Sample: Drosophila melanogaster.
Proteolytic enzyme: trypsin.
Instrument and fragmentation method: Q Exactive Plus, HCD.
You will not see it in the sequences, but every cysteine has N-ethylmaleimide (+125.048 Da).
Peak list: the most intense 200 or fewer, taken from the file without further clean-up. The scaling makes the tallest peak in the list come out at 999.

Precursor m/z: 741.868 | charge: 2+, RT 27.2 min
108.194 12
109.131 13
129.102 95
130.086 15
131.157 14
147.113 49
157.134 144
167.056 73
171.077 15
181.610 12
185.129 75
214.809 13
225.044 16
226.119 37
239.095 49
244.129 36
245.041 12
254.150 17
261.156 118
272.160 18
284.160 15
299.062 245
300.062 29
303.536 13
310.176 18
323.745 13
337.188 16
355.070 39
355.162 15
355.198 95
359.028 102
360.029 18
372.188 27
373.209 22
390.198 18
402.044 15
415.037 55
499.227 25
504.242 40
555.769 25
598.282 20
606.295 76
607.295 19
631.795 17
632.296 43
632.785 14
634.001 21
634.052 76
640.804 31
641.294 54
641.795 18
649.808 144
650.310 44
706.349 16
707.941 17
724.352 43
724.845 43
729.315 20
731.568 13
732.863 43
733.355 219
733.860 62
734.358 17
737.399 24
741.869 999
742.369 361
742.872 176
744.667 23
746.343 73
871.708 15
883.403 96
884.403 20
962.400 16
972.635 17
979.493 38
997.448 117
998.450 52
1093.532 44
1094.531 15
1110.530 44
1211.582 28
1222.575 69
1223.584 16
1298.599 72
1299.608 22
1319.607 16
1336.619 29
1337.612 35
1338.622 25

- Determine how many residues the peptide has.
  The peptide has 13 residues.

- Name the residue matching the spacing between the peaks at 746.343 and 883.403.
  Difference 137.060, in line with histidine (H) (residue mass 137.059).

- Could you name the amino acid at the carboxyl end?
  The residue is lysine (K).

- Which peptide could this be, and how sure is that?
  ALSTLNHNQNENK, 0.99

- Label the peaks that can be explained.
  129.102 y1-H2O, 130.086 y1-NH3, 147.113 y1, 157.134 a2, 185.129 b2, 244.129 y2-NH3, 254.150 b3-H2O, 261.156 y2, 272.160 b3, 355.198 b4-H2O, 372.188 y3-H2O, 373.209 b4, 390.198 y3, 499.227 y8 2+, 504.242 y4, 555.769 y9 2+, 606.295 y10 2+, 632.296 y5, 640.804 y11-H2O 2+, 641.294 y11-NH3 2+, 641.795 y11-NH3 2+ isotope, 649.808 y11 2+, 650.310 y11 2+ isotope, 706.349 y12 2+, 729.315 y6-NH3, 732.863 parent-H2O 2+, 733.355 parent-NH3 2+, 733.860 parent-NH3 2+ isotope, 734.358 parent-NH3 2+ 2nd isotope, 737.399 b7, 741.869 parent 2+, 742.369 parent 2+ isotope, 742.872 parent 2+ 2nd isotope, 746.343 y6, 883.403 y7, 884.403 y7 isotope, 979.493 b9, 997.448 y8, 998.450 y8 isotope, 1093.532 b10, 1094.531 b10 isotope, 1110.530 y9, 1211.582 y10, 1222.575 b11, 1223.584 b11 isotope, 1298.599 y11, 1299.608 y11 isotope, 1319.607 b12-NH3, 1336.619 b12, 1337.612 b12 isotope, 1338.622 b12 2nd isotope

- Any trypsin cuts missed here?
  None present.

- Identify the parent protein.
  Nucleoprotein TPR (Mgtor, A1Z8P9), residues 468 to 480; the same sequence is also encoded elsewhere (other genes: 1).